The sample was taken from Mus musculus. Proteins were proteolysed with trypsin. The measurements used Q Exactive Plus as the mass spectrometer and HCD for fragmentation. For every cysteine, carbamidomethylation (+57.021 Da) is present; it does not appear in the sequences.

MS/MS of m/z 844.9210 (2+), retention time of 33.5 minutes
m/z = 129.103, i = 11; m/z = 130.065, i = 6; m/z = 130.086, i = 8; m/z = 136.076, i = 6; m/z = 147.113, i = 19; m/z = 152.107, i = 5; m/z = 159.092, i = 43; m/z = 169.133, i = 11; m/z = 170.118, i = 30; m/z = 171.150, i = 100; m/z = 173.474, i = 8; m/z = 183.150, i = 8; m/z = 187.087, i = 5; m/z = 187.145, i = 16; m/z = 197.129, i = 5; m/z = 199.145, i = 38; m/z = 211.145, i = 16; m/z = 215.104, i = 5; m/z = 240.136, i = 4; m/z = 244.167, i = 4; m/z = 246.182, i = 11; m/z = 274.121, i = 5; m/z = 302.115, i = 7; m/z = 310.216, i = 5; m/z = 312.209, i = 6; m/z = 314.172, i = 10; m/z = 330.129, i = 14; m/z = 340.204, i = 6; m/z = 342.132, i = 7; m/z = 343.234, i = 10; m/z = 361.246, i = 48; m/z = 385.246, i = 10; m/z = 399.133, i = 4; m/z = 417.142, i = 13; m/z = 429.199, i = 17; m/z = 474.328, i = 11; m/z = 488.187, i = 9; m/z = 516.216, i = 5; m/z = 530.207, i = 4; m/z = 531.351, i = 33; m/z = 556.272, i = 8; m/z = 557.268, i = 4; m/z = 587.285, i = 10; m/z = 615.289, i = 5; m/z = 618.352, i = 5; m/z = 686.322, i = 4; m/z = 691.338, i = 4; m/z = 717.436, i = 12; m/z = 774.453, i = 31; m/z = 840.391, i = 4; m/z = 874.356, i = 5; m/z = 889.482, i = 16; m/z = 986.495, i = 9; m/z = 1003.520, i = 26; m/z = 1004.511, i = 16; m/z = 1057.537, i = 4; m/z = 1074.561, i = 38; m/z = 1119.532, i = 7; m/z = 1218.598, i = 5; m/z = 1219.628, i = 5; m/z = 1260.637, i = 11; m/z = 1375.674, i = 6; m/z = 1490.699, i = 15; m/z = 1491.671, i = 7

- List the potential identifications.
  VVDDWANDGWGLK(+86.04)K (confidence 0.90)

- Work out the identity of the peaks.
  171.150 (a2), 361.246 (y2), 159.092 (Imm-W), 199.145 (b2), 1074.561 (y9), 531.351 (y4), 774.453 (y6), 1003.520 (y8), 147.113 (y1), 429.199 (b4), 889.482 (y7), 1490.699 (y12), 330.129 (int(VDD)), 417.142 (int(DDW)), 717.436 (y5), 129.103 (y1-H2O), 474.328 (y3), 1260.637 (y10), 314.172 (b3), 385.246 (int(GLK(+86.04))), 343.234 (y2-H2O), 986.495 (y8-NH3), 130.086 (y1-NH3), 302.115 (int(DW)), 1375.674 (y11), 274.121 (int(DW-CO)), 215.104 (int(VD)), 686.322 (b6), 1057.537 (y9-NH3)

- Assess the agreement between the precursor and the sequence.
  The calculated m/z equals 844.9176; accordingly, the error equals +4.1 ppm.

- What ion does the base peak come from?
  Peak m/z 171.150 -> a2: the first 2 residues (VV), charge 1+, minus CO.

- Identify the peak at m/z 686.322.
  At m/z 686.322: b6, corresponding to the first 6 residues (VVDDWA), charge 1+.